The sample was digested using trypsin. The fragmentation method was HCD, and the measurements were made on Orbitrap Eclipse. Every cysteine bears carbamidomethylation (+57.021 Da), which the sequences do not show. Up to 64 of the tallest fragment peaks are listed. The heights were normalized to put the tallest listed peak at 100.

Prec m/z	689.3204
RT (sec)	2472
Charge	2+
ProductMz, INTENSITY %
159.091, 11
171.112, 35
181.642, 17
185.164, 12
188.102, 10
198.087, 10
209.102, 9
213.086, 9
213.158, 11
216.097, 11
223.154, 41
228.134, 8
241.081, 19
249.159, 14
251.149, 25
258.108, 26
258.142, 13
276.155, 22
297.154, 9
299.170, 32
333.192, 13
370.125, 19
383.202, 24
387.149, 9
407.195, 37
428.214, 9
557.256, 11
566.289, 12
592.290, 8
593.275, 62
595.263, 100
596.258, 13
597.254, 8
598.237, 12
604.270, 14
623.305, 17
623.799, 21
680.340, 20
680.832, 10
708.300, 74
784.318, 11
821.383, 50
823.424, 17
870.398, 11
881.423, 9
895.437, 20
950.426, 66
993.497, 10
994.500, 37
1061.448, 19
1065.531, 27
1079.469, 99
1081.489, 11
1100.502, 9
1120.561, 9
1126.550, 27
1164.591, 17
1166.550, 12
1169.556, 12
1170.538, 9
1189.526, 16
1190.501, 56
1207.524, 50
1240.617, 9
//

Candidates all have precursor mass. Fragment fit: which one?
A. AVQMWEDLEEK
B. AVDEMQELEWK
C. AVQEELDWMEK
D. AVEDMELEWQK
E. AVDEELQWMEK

Candidate C: AVQEELDWMEK.

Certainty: very high
Interpreted peaks:
y2 276.155
y3 407.195
y4 593.275
y5 708.300
y6 821.383
y7 950.426
y8 1079.469
y9 1207.524
y9++ 604.270
b2 171.112
b3 299.170
b4 428.214
b5 557.256
y2-H2O 258.142
y8-H2O 1061.448
y9-H2O 1189.526
y9-NH3 1190.501
y9-H2O++ 595.263
int VQ 228.134
int QE 258.108
int QEE 387.149
immonium W 159.091